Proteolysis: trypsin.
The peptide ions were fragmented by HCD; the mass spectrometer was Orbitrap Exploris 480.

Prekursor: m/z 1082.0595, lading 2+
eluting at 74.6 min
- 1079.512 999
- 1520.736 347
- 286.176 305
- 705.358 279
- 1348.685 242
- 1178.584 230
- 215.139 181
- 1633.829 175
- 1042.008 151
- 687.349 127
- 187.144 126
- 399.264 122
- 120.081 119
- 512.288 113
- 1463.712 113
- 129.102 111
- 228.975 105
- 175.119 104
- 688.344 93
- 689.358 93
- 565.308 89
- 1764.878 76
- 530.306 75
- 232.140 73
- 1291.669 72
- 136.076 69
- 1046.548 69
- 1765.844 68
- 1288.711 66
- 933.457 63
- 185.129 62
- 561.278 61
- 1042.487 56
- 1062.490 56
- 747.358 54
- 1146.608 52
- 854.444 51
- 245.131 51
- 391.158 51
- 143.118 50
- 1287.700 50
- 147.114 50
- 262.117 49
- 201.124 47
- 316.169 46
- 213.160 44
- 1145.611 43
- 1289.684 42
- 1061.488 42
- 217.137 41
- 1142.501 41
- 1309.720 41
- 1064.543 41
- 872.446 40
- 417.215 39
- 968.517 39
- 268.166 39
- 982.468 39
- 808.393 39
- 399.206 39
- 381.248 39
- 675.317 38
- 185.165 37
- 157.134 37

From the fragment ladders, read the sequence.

The 2+ precursor ion, m/z 1082.0595, has neutral mass 2162.104 Da.

Reading the y ions from the C-terminus, with water plus a proton (19.018) as the start:
y1 175.119: +156.101 = R
y2 232.140: +57.021 = G
y 565.308: +333.168 = a gap of unknown composition
y 808.393: +243.085 = a gap that may be D + Q, or E + N, or G + W (this step gives no order)
y 982.468: +174.075 = perhaps S + S
y 1079.512: +97.044 = P
y 1178.584: +99.072 = V
y 1291.669: +113.085 = L/I
y 1348.685: +57.016 = G
y 1463.712: +115.027 = D
y 1520.736: +57.024 = G
y 1633.829: +113.093 = L/I
y 1764.878: +131.049 = M
Beyond the last y ion, up to the whole peptide (MH+): 398.23 = a gap of unknown composition

b ions read from the N-terminal end; the starting point is a proton (1.007):
b2 215.139: +214.132 = a gap that may be L/I + T (this step gives no order)
b3 286.176: +71.037 = A
b4 399.264: +113.088 = L/I
b5 530.306: +131.042 = M
b 872.446: +342.140 = a gap of unknown composition

Putting the steps together: <214.132>ALMLGDGLVP<174.075><243.085><333.168>GR. This is not a full sequence. Leu and Ile weigh the same, so both are written L.

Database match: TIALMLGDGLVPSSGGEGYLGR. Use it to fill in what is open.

214.132 Da is TI, whose residues add up to 214.132.
174.075 Da is SS, whose residues add up to 174.064.
243.085 Da is GGE, whose residues add up to 243.086.
333.168 Da is GYL, whose residues add up to 333.169.
The peptide's calculated mass is 2162.104 Da.

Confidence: 99%
Assigned peaks: 1079.51: y11; 1520.74: y16; 286.18: b3; 1348.69: y14; 1178.58: y12; 215.14: b2; 1633.83: y17; 187.14: a2; 399.26: b4; 512.29: b5-H2O; 1463.71: y15; 175.12: y1; 565.31: y5; 1764.88: y18; 530.31: b5; 232.14: y2; 1291.67: y13; 136.08: imm Y; 185.13: int(IA); 1062.49: y11-NH3; 854.44: b9-H2O; 245.13: int(LM); 316.17: int(ALM); 213.16: int(LV); 1061.49: y11-H2O; 217.14: int(LM-CO); 872.45: b9; 268.17: b3-H2O; 982.47: y10; 808.39: y8; 381.25: b4-H2O; 185.17: int(LV-CO); 157.13: int(IA-CO)